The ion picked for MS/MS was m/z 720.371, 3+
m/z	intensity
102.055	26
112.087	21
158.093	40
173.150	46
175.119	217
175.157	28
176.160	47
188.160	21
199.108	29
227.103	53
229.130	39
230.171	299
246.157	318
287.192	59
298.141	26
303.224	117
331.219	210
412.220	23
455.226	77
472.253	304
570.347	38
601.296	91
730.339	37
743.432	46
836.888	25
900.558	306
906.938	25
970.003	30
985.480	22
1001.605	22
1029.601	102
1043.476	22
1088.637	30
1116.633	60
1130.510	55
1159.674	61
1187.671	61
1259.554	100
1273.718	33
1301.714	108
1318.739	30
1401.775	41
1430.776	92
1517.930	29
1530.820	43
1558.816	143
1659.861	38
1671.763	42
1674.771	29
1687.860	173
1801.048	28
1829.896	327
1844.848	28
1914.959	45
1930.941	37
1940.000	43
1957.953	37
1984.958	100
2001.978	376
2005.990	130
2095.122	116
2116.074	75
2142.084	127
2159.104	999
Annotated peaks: 175.12 y1, 246.16 y2, 472.25 y4, 601.30 y5, 730.34 y6, 1043.48 y9, 1130.51 y10, 1259.55 y11, 331.22 b1, 900.56 b4, 1029.60 b5, 1116.63 b6, 1187.67 b7, 1301.71 b8, 1558.82 b10, 1687.86 b11, 158.09 y1-17, 229.13 y2-17, 455.23 y4-17, 303.22 a1, 1001.61 a5, 1088.64 a6, 1159.67 a7, 1273.72 a8, 1530.82 a10, 1659.86 a11, 2159.10 prec, 199.11 internal EP-28, 227.10 internal EP, 298.14 internal PEA, 570.35 internal PK(tmt)D, 102.06 immonium E, 112.09 immonium R-17, 230.17 tag ion
Proposed sequence: (tmt)-TPK(tmt)DESANQEEPEAR
Conf.: 99%
Modifications: a TMT 6/10/11-plex tag on the N-terminus and a TMT 6/10/11-plex tag on K3
Elemental formula: C84[13C]8H149N23[15N]2O34
Explained intensity: 67%
Source protein: Vasodilator-stimulated phosphoprotein (VASP, P50552)
Neutral mass: 2158.091 Da
Order not fixed by the main ion series: P2-D4, P12-E13

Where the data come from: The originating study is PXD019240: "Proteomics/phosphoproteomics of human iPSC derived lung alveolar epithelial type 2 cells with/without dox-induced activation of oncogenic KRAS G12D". Sampled organism(s): Homo sapiens. Recorded for this sample: strain: iPSC line with NKX2-1 GFP and SFTPC tdTomato reporters; material: iPSC-derived alveolar epithelial type 2 cells; genotype: doxycycline-inducible KRAS G12D in AAVS1; extract: whole proteome; tmt mix: doxycycline vs vehicle. Protein digestion was performed with trypsin. Instrument: Q Exactive HF-X. Fragments with a clear isotope pattern were recalculated as singly charged ions.